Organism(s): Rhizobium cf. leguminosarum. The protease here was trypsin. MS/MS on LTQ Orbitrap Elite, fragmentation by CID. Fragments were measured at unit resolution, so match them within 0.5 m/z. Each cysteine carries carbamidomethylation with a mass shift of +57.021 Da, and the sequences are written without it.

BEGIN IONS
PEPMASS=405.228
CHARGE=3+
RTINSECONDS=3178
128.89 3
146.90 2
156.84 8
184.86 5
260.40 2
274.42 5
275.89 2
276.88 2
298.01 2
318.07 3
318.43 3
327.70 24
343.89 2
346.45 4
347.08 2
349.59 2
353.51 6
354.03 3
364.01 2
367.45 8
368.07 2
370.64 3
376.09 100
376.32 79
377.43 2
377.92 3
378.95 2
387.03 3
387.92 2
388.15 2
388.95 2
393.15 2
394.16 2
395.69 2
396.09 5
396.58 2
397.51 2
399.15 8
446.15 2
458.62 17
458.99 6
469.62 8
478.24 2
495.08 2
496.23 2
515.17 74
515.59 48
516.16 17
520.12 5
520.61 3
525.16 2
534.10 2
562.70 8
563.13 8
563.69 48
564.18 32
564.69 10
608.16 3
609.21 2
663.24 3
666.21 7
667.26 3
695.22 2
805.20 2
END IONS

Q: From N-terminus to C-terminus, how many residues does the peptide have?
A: Residues: 10.

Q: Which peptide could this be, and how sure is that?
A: SPLIHGYWLK, probability 0.99

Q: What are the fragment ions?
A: 446.15 y3 | 458.62 y7++ | 515.17 y8++ | 563.69 y9++ | 376.32 y9+++